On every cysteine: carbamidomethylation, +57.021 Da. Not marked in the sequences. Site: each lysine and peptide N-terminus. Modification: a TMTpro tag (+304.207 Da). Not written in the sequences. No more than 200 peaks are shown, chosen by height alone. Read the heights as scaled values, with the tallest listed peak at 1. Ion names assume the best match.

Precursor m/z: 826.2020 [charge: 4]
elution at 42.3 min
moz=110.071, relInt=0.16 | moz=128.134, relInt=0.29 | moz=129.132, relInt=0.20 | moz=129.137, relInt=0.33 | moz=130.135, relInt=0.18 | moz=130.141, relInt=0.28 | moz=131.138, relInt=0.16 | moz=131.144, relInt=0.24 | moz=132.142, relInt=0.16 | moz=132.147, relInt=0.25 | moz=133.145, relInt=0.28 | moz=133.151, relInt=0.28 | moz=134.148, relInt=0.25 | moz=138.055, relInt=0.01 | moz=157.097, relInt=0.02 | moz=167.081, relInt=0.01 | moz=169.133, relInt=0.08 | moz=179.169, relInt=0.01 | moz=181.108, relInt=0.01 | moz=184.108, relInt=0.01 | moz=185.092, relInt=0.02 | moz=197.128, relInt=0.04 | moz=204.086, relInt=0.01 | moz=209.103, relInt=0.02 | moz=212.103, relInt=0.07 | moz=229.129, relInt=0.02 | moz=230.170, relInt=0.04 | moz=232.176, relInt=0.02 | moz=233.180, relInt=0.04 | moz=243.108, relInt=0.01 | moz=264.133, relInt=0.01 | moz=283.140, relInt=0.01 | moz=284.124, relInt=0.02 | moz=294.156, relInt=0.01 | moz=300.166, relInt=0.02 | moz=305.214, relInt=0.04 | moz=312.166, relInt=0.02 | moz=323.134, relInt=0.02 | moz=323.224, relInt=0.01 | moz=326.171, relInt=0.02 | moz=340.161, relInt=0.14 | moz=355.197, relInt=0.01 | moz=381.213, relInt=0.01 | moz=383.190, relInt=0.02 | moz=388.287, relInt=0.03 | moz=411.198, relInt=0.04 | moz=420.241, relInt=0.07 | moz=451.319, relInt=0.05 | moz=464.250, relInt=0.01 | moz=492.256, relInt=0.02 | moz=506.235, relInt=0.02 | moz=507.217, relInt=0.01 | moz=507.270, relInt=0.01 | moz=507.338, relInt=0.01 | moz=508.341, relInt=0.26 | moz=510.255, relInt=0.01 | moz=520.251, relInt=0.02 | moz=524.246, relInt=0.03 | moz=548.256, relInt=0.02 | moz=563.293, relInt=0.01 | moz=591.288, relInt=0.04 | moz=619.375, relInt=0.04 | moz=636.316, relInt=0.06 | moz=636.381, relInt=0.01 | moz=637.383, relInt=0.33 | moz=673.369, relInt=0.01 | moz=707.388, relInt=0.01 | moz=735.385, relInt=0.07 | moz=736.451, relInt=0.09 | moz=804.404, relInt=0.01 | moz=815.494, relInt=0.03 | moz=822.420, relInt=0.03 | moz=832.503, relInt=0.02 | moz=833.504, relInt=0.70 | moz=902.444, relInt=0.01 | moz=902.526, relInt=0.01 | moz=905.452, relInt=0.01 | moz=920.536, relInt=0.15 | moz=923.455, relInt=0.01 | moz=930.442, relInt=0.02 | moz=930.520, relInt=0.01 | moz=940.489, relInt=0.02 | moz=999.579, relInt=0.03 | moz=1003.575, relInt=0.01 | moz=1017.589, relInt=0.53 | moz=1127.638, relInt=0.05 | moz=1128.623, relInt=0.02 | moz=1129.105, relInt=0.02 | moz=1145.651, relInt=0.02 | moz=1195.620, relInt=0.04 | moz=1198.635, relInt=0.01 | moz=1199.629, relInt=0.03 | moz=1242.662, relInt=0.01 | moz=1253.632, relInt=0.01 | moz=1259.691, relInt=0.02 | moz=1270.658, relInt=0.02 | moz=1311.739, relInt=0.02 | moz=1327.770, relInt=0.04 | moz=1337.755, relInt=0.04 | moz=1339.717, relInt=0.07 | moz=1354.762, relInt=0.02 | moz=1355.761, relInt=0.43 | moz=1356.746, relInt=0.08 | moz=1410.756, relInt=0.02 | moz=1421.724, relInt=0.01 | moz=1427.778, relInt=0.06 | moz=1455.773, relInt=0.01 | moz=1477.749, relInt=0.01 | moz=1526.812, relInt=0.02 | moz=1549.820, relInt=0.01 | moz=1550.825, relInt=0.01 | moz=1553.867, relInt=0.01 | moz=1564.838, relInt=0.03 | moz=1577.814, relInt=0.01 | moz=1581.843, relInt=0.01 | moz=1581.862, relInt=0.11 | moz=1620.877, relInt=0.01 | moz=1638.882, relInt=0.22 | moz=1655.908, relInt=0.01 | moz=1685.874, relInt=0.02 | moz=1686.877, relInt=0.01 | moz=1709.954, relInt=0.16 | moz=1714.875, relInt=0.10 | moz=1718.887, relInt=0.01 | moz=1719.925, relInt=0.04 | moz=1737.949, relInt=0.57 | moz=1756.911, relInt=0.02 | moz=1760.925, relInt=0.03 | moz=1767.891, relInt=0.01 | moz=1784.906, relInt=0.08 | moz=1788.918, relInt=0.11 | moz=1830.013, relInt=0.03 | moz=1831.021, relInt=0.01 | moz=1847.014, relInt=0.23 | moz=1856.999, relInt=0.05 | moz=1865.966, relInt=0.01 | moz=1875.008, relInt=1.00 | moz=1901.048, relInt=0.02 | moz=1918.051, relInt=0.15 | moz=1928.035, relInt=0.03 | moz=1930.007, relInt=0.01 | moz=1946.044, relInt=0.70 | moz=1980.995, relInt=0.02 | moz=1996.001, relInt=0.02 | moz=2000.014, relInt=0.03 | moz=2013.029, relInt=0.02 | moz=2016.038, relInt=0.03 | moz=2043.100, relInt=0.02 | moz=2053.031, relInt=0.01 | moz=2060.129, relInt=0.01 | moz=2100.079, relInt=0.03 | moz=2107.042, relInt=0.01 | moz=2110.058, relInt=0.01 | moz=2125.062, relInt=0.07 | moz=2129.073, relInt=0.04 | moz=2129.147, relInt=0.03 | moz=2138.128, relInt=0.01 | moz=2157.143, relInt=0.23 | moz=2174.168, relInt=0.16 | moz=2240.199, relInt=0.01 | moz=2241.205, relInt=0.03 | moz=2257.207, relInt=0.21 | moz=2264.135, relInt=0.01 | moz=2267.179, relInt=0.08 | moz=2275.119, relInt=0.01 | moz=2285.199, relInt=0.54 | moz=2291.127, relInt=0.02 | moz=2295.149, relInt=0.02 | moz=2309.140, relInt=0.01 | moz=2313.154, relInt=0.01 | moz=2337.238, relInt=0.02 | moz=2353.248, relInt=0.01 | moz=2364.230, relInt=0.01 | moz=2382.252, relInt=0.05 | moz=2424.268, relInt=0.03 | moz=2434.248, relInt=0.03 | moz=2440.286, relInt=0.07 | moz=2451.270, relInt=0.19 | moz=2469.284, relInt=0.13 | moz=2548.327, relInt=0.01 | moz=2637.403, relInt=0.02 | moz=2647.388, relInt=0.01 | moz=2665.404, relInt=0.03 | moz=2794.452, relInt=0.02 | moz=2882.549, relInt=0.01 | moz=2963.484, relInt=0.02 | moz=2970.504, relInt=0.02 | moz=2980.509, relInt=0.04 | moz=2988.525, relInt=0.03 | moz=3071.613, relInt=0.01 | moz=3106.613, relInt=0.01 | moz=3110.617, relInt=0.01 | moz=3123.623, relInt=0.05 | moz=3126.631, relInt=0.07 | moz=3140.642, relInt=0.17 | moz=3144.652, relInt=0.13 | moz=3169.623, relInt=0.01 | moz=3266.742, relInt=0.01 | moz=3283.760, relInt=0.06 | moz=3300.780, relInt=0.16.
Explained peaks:
451.32: y1 +K
508.34: y2 +G
637.38: y3 +E
736.45: y4 +V
833.50: y5 +P
920.54: y6 +S
1017.59: y7 +P
1145.65: y8 +Q
1259.69: y9 +N
1356.75: y10 +P
1427.78: y11 +A
1564.84: y12 +H
2882.55: y22
420.24: b1 +D
507.27: b2 +S
636.32: b3 +E
735.39: b4 +V
822.42: b5 +S
923.46: b6 +T
1355.76: b7 +K
1581.86: b9 +PE
1638.88: b10 +G
1737.95: b11 +V
1875.01: b12 +H
1946.04: b13 +A
2043.10: b14 +P
2157.14: b15 +N
2285.20: b16 +Q
2382.25: b17 +P
2469.28: b18 +S
2665.40: b20 +PV
2794.45: b21 +E
619.38: y3-H2O
815.49: y5-H2O
902.53: y6-H2O
999.58: y7-H2O
1127.64: y8-H2O
1128.62: y8-NH3
1242.66: y9-NH3
1339.72: y10-NH3
1410.76: y11-NH3
1930.01: y16-NH3
804.40: b5-H2O
905.45: b6-H2O
1337.76: b7-H2O
1620.88: b10-H2O
1719.93: b11-H2O
1857.00: b12-H2O
1928.04: b13-H2O
2267.18: b16-H2O
2364.23: b17-H2O
2451.27: b18-H2O
2548.33: b19-H2O
2647.39: b20-H2O
707.39: a4
1327.77: a7
1553.87: a9
1709.95: a11
1847.01: a12
1918.05: a13
2129.15: a15
2257.21: a16
2637.40: a20
157.10: internal GV
167.08: internal PS-H2O
169.13: internal PV-CO
181.11: internal HA-CO
184.11: internal PN-CO
185.09: internal PS
197.13: internal PV
209.10: internal HA
212.10: internal PN
243.11: internal NQ
283.14: internal APN
284.12: internal PEG
294.16: internal GVH
326.17: internal PVE
340.16: internal PNQ
381.21: internal PSPV
383.19: internal PEGV
411.20: internal APNQ
510.26: internal PSPVE
520.25: internal PEGVH
524.25: internal PNQPS
591.29: internal PEGVHA
110.07: imm(H)
305.21: intact tag
128.13: tag reporter
129.13: tag reporter
129.14: tag reporter
130.14: tag reporter
130.14: tag reporter
131.14: tag reporter
131.14: tag reporter
132.14: tag reporter
132.15: tag reporter
133.15: tag reporter
133.15: tag reporter
134.15: tag reporter
Ranked matches:
  DSEVSTKPEGVHAPNQPSPVEGK 99%
Modifications: only the fixed ones
Chemical formula: C125[13C]21H236N32[15N]6O47
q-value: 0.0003
Observed mass: 3300.779 Da
Residues the ladder does not order: P8-E9

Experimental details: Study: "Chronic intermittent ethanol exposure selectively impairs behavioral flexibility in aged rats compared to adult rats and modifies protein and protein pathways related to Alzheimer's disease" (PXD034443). In terms of species, the sample is from Rattus norvegicus. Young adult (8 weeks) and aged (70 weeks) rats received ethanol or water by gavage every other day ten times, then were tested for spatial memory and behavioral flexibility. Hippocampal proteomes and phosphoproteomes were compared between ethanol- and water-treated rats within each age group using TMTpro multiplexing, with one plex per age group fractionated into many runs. Experimental condition: material: hippocampus; time: aged (70 weeks old at start); tmt mix: ethanol gavage and water gavage rats; fraction: 18. Cleaved with trypsin. Instrument used: Q Exactive HF.